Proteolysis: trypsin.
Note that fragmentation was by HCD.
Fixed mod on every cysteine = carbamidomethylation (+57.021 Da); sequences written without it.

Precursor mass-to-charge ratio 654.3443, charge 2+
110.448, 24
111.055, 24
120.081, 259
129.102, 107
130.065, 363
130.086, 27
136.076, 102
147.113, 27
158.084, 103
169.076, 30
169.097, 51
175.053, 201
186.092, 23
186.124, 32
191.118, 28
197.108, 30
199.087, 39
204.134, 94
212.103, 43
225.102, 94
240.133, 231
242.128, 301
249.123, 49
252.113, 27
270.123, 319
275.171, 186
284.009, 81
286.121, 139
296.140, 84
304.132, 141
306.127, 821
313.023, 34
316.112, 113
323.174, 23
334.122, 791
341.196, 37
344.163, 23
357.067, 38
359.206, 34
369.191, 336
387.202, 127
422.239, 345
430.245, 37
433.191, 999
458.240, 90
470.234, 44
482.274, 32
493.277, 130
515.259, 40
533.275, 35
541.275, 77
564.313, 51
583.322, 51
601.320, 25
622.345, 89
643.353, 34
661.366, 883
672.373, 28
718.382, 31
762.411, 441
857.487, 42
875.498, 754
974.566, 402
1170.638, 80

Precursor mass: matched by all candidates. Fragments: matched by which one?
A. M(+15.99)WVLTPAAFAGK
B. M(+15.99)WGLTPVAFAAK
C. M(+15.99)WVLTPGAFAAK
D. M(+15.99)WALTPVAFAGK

It's A: M(+15.99)WVLTPAAFAGK. The counts of b and y ions that match are 12 for A, 3 for B, 8 for C and 7 for D.

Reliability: 0.99
Annotated peaks: 147.113: y1 | 204.134: y2 | 275.171: y3 | 422.239: y4 | 493.277: y5 | 564.313: y6 | 661.366: y7 | 762.411: y8 | 875.498: y9 | 974.566: y10 | 334.122: b2 | 433.191: b3 | 129.102: y1-18 | 130.086: y1-17 | 186.124: y2-18 | 857.487: y9-18 | 270.123: b2-64 | 316.112: b2-18 | 369.191: b3-64 | 482.274: b4-64 | 583.322: b5-64 | 306.127: a2 | 622.345: prec-64^2 | 169.097: int PA | 240.133: int PAA | 387.202: int PAAF | 458.240: int PAAFA | 515.259: int PAAFAG | 120.081: immonium F